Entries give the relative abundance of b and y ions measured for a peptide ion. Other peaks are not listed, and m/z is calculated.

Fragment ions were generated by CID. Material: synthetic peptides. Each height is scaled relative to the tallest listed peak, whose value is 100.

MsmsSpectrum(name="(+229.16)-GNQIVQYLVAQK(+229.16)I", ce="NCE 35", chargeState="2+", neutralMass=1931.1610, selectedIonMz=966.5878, mz=[287.192, 401.235, 489.360, 529.293, 617.418, 642.377, 688.456, 741.446, 787.524, 869.504, 900.608, 1032.568, 1063.671, 1145.652, 1191.730, 1244.720, 1290.798, 1315.757, 1403.882, 1443.816, 1531.941, 1645.984], intensity=[3, 9, 20, 44, 18, 52, 65, 42, 38, 50, 100, 41, 39, 48, 41, 51, 48, 21, 12, 14, 4, 4], ion=["b1", "b2", "y2", "b3", "y3", "b4", "y4", "b5", "y5", "b6", "y6", "b7", "y7", "b8", "y8", "b9", "y9", "b10", "y10", "b11", "y11", "y12"])

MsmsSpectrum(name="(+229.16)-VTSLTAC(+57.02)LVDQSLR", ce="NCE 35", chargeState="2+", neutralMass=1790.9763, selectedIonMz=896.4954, mz=[329.239, 375.235, 430.286, 503.294, 517.318, 618.321, 630.402, 681.856, 717.389, 731.450, 732.380, 802.487, 830.473, 962.518, 990.504, 1061.541, 1075.602, 1162.589, 1174.670, 1275.673, 1289.697, 1362.705, 1417.756, 1463.752, 1504.788, 1617.872], intensity=[15, 2, 13, 87, 19, 8, 19, 1, 8, 27, 6, 14, 11, 17, 16, 25, 17, 35, 19, 14, 100, 17, 5, 46, 4, 7], ion=["b1", "y3", "b2", "y4", "b3", "y5", "b4", "y12++", "y6", "b5", "y13++", "b6", "y7", "b7", "y8", "y9", "b8", "y10", "b9", "y11", "b10", "y12", "b11", "y13", "b12", "b13"])

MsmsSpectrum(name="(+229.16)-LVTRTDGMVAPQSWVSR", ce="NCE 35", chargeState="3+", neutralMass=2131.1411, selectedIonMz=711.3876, mz=[343.254, 350.239, 361.219, 400.763, 430.225, 442.323, 458.277, 465.743, 486.787, 515.277, 543.370, 547.299, 552.308, 601.842, 634.331, 637.360, 666.822, 685.887, 699.471, 717.346, 749.916, 762.389, 793.432, 795.396, 800.519, 845.920, 859.442, 886.472, 895.454, 915.546, 930.479, 936.006, 972.568, 979.522, 1029.548, 1103.608, 1160.588, 1202.677, 1217.609, 1273.714], intensity=[12, 10, 2, 2, 12, 12, 100, 5, 8, 2, 8, 10, 22, 43, 25, 73, 12, 15, 22, 5, 12, 10, 25, 5, 2, 10, 67, 18, 10, 8, 22, 8, 8, 30, 10, 2, 2, 5, 50, 5], ion=["b1", "b4++", "y3", "b5++", "y7++", "b2", "b6++", "y8++", "b7++", "y9++", "b3", "y4", "b8++", "b9++", "y5", "b10++", "y12++", "b11++", "b4", "y13++", "b12++", "y6", "b13++", "y14++", "b5", "y15++", "y7", "b14++", "y16++", "b6", "y8", "b15++", "b7", "b16++", "y9", "b8", "y10", "b9", "y11", "b10"])

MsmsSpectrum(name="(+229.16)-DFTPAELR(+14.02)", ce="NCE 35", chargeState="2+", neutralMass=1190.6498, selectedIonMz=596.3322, mz=[189.135, 302.219, 345.197, 492.266, 599.351, 700.399, 761.403, 847.467, 890.446, 1003.530], intensity=[7, 68, 16, 15, 1, 7, 15, 20, 100, 20], ion=["y1", "y2", "b1", "b2", "y5", "y6", "b5", "y7", "b6", "b7"])

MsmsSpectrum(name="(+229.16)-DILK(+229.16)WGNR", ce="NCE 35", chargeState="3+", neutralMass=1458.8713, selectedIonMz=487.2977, mz=[175.119, 289.162, 345.197, 346.183, 445.264, 458.281, 464.815, 501.806, 532.263, 557.855, 558.348, 571.365, 586.366, 643.387], intensity=[15, 2, 38, 9, 8, 12, 97, 14, 9, 25, 91, 7, 27, 100], ion=["y1", "y2", "b1", "y3", "y5++", "b2", "b4++", "y6++", "y4", "b5++", "y7++", "b3", "b6++", "b7++"])

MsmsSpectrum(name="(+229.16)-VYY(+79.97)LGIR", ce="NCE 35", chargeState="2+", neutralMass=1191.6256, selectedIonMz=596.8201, mz=[175.119, 229.658, 288.203, 329.239, 345.224, 458.309, 492.302, 701.338, 735.332, 848.416, 864.402, 905.437, 1018.521], intensity=[14, 27, 22, 26, 9, 8, 11, 10, 24, 28, 74, 100, 80], ion=["y1", "y4++", "y2", "b1", "y3", "y4", "b2", "y5", "b3", "b4", "y6", "b5", "b6"])

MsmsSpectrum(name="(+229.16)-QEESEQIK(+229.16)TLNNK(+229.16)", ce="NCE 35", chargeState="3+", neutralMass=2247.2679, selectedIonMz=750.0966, mz=[358.229, 359.226, 376.276, 487.271, 490.319, 588.379, 604.362, 616.314, 644.921, 703.346, 708.951, 715.898, 717.446, 766.422, 773.472, 816.988, 818.493, 822.964, 832.389, 879.986, 881.509, 937.007, 946.030, 960.447, 1073.531, 1175.751, 1288.835], intensity=[32, 4, 24, 40, 28, 56, 72, 52, 28, 16, 64, 100, 68, 48, 16, 92, 84, 60, 48, 76, 80, 92, 96, 44, 40, 20, 4], ion=["b1", "y4++", "y1", "b2", "y2", "y6++", "y3", "b3", "y7++", "b4", "y8++", "b8++", "y4", "b9++", "y9++", "y10++", "y5", "b10++", "b5", "b11++", "y11++", "b12++", "y12++", "b6", "b7", "y6", "y7"])

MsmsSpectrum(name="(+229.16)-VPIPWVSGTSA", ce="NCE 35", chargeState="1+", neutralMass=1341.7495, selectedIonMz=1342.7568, mz=[426.291, 521.257, 539.375, 636.428, 707.336, 804.389, 822.508, 917.473, 921.576, 1008.608, 1014.525, 1065.629, 1166.677, 1253.709], intensity=[3, 3, 44, 2, 3, 100, 31, 2, 49, 19, 80, 11, 21, 18], ion=["b2", "y6", "b3", "b4", "y7", "y8", "b5", "y9", "b6", "b7", "y10", "b8", "b9", "b10"])

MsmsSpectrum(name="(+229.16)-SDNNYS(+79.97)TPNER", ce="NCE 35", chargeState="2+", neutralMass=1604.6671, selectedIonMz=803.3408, mz=[304.162, 317.202, 418.204, 432.229, 473.687, 515.257, 546.272, 587.730, 616.305, 645.243, 660.315, 783.303, 823.378, 946.367, 990.377, 1060.410, 1091.424, 1174.453, 1289.479, 1302.520, 1431.563], intensity=[3, 3, 3, 58, 4, 71, 6, 3, 100, 4, 14, 9, 17, 4, 3, 4, 4, 23, 1, 1, 8], ion=["y2", "b1", "y3", "b2", "y7++", "y4", "b3", "y9++", "y5", "y10++", "b4", "y6", "b5", "y7", "b6", "y8", "b7", "y9", "y10", "b9", "b10"])

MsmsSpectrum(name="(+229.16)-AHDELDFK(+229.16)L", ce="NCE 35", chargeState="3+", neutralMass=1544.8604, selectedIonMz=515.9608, mz=[219.637, 277.150, 341.672, 398.214, 438.266, 455.727, 489.360, 529.261, 553.293, 636.428, 682.336, 751.455, 795.420, 864.539, 910.447], intensity=[3, 16, 56, 66, 9, 100, 41, 9, 6, 37, 12, 37, 3, 9, 3], ion=["b2++", "b3++", "b4++", "b5++", "b2", "b6++", "y2", "b7++", "b3", "y3", "b4", "y4", "b5", "y5", "b6"])

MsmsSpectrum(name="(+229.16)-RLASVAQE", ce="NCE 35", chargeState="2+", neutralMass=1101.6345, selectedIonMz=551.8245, mz=[276.119, 329.216, 347.156, 378.750, 386.271, 414.269, 446.225, 478.298, 499.355, 533.257, 570.393, 657.424, 756.493, 827.530, 955.589], intensity=[4, 5, 5, 11, 5, 29, 1, 100, 3, 9, 6, 5, 17, 34, 6], ion=["y2", "b4++", "y3", "b5++", "b1", "b6++", "y4", "b7++", "b2", "y5", "b3", "b4", "b5", "b6", "b7"])

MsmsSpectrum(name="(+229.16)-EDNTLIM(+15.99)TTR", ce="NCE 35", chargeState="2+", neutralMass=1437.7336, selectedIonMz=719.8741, mz=[474.240, 689.330, 802.414, 915.498, 965.508], intensity=[100, 100, 25, 50, 50], ion=["b2", "b4", "b5", "b6", "y8"])

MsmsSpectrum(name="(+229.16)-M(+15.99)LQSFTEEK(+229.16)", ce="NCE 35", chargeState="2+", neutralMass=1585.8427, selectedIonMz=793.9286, mz=[376.276, 505.318, 969.509, 1211.582], intensity=[100, 100, 100, 100], ion=["y1", "y2", "y6", "b8"])

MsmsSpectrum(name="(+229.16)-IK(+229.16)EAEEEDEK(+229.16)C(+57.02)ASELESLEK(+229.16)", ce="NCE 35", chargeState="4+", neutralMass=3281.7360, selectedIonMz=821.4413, mz=[343.254, 350.760, 376.276, 415.281, 450.800, 505.318, 515.321, 579.842, 617.840, 618.402, 630.354, 644.363, 683.697, 697.855, 700.512, 701.877, 705.434, 707.376, 736.387, 766.398, 779.401, 795.058, 834.477, 860.110, 861.751, 876.484, 889.121, 926.816, 941.006, 945.027, 947.561, 969.830, 980.837, 998.519, 1025.042, 1029.635, 1060.561, 1063.040, 1076.604, 1104.077, 1127.562, 1158.677, 1163.636, 1168.598, 1192.083, 1225.140, 1227.602, 1234.673, 1289.662, 1292.123, 1333.178, 1389.720, 1394.703, 1402.747], intensity=[3, 2, 21, 7, 4, 37, 12, 10, 2, 16, 6, 9, 13, 4, 1, 29, 35, 22, 14, 7, 100, 1, 16, 92, 2, 6, 52, 19, 18, 6, 11, 18, 8, 5, 3, 2, 6, 5, 4, 5, 4, 1, 4, 14, 3, 7, 3, 2, 10, 1, 3, 1, 1, 2], ion=["b1", "b2++", "y1", "b3++", "b4++", "y2", "b5++", "b6++", "y9++", "y3", "b10+++", "b7++", "b11+++", "y10++", "b2", "b8++", "y4", "b12+++", "b13+++", "b9++", "b14+++", "y16+++", "y5", "b16+++", "y18+++", "y11++", "b17+++", "b18+++", "y12++", "b10++", "y6", "b19+++", "y19+++", "y13++", "b11++", "b5", "b12++", "y14++", "y7", "b13++", "y15++", "b6", "y8", "b14++", "y16++", "b15++", "y17++", "y9", "b16++", "y18++", "b17++", "b18++", "y10", "b8"])